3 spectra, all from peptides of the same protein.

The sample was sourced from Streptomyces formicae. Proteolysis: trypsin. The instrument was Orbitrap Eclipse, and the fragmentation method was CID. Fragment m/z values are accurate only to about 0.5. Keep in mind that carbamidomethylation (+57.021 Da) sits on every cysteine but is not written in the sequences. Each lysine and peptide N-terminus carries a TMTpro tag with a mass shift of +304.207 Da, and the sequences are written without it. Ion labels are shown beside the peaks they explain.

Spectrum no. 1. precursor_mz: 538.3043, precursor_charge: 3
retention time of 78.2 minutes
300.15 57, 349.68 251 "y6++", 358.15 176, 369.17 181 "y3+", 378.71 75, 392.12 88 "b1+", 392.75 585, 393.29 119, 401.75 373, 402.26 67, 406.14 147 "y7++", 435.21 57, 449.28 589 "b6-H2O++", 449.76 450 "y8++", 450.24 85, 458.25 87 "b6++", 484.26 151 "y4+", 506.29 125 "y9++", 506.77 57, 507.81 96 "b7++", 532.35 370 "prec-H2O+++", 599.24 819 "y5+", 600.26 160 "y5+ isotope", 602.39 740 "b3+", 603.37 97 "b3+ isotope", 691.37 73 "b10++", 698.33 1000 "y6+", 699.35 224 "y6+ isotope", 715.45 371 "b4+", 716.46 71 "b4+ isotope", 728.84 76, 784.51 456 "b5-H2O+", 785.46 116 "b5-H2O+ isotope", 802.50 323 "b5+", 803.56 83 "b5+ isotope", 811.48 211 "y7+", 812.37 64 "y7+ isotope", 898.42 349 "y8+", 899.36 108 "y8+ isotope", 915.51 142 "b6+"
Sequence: SPLLSLVDDHGR
Confidence: 99%

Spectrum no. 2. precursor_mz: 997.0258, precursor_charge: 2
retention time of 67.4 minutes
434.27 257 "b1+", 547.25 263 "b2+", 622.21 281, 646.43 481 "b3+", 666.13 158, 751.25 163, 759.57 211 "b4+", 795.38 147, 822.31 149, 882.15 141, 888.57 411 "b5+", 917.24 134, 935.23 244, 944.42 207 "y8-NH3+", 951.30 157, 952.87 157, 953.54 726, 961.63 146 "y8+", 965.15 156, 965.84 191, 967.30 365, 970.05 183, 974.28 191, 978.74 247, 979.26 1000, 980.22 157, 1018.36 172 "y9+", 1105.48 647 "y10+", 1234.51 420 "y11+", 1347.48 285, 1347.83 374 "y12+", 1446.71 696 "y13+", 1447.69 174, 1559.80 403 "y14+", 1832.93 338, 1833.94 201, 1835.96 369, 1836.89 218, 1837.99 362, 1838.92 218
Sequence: EIVLESGQSAEEIER
Confidence: 99%

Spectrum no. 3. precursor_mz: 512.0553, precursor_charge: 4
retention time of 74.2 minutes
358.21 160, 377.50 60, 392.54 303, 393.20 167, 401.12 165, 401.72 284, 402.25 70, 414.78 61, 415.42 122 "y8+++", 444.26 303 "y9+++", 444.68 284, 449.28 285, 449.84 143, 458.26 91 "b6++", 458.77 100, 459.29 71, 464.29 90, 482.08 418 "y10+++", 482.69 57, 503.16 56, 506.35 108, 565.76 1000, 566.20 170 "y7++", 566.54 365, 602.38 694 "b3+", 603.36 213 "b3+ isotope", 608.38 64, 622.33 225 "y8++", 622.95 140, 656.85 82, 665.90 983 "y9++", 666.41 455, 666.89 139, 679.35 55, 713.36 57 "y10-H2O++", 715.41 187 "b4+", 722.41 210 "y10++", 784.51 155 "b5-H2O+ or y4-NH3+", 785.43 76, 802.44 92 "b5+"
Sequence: SPLLSLVDDHGRK
Confidence: 99%

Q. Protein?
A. Putative ATP-binding protein (KY5_5277c, A0A291QFS6).

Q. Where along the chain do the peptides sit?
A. EIVLESGQSAEEIER (13-27), SPLLSLVDDHGR (37-48), SPLLSLVDDHGRK (37-49).

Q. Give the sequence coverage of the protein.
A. In residues: 28 of 75, or 37%.